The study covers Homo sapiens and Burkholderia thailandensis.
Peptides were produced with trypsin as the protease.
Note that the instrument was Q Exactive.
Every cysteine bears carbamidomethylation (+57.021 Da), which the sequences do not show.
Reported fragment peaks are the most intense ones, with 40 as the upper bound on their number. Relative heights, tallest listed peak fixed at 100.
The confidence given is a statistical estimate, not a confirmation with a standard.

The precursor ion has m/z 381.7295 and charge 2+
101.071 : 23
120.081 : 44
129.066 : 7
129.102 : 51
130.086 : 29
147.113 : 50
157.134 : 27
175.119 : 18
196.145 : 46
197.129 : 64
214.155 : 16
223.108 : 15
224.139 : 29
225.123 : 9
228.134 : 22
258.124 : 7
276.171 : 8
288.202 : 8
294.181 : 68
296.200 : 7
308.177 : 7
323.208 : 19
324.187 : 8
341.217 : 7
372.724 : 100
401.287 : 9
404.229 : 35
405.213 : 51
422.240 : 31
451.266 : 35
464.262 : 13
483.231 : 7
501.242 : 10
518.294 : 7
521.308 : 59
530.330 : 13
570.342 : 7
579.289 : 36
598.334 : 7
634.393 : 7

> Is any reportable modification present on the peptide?
No, none.

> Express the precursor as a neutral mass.
Computed: 761.444 Da. Method: (m/z − 1.00728) × 2.

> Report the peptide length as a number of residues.
Residues: 8.

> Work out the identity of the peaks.
101.071 a2, 120.081 F immonium, 129.066 b2, 129.102 y1-18, 130.086 y1-17, 147.113 y1, 214.155 a3, 224.139 b3-18, 228.134 int. LGG, 276.171 y2-18, 294.181 y2, 341.217 int. ILGG, 372.724 precursor-18(2+), 451.266 b6-18, 521.308 y5, 598.334 b7-18, 634.393 y6

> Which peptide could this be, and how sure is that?
#1 GAILGGFK	90%

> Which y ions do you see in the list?
y1, y2, y5 and y6.